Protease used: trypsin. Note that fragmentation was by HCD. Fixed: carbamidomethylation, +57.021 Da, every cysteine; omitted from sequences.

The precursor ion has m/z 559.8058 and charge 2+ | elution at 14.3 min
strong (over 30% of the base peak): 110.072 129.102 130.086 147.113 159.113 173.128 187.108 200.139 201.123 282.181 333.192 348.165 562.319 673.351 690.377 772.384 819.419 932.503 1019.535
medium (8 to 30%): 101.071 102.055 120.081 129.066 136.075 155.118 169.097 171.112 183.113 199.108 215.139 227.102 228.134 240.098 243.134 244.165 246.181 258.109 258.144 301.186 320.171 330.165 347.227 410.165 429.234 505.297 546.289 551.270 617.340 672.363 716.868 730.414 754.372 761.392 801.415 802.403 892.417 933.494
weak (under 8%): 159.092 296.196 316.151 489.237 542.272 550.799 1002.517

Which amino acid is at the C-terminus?
K, that is, lysine.

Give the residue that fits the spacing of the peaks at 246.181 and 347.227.
The peaks are 101.046 apart, matching threonine (T) with residue mass 101.048.

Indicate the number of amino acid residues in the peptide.
A total of 11 residues.

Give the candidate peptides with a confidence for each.
  VSLEQGSATVK (prob. 0.99)

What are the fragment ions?
101.071 → immonium Q
102.055 → immonium E
129.102 → y_1-H2O
130.086 → y_1-NH3
147.113 → y_1
159.113 → a_2
169.097 → b_2-H2O
173.128 → int. SL-CO
183.113 → int. SL-H2O
187.108 → b_2
201.123 → int. SL
215.139 → int. LE-CO
240.098 → int. EQ-H2O
243.134 → int. LE
246.181 → y_2
258.109 → int. EQ
282.181 → b_3-H2O
330.165 → int. SLE
347.227 → y_3
429.234 → b_4
505.297 → y_5
550.799 → p-H2O++
562.319 → y_6
672.363 → y_7-H2O
673.351 → y_7-NH3
690.377 → y_7
754.372 → b_8-H2O
772.384 → b_8
801.415 → y_8-H2O
819.419 → y_8
932.503 → y_9
1002.517 → y_10-NH3
1019.535 → y_10

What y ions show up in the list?
y1, y2, y3, y5, y6, y7, y8, y9 and y10.

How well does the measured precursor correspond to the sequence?
The calculated m/z comes out at 559.8062, for an error of -0.8 ppm.

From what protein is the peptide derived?
Copper-transporting ATPase 2 (ATP7B, P35670), residues 91 to 101.